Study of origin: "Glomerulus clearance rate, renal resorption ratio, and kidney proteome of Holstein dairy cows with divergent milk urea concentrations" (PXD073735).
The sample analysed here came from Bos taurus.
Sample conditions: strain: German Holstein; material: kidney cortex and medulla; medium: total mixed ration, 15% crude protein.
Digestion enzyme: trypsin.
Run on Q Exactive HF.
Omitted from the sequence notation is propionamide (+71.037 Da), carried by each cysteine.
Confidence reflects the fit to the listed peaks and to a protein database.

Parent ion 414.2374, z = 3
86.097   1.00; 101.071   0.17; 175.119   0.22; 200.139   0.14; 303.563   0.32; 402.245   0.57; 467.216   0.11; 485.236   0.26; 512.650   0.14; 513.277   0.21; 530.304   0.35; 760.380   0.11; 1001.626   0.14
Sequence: NLQEILQGAVR
Probability correct: 0.90
Lower-ranked matches: -
PTMs: none; Theoretical neutral mass: 1239.6935 Da; Explained intensity: 81%; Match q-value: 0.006; Protein: Receptor protein-tyrosine kinase (EGFR, A0A3Q1MHB0); Position in protein: 139-149; Precursor neutral mass: 1239.690 Da
Fragment annotation:
86.097 immonium L/I
101.071 immonium Q
175.119 y_1
200.139 a_2
402.245 y_4
467.216 b_4-H2O
485.236 b_4
513.277 y_5-NH3
530.304 y_5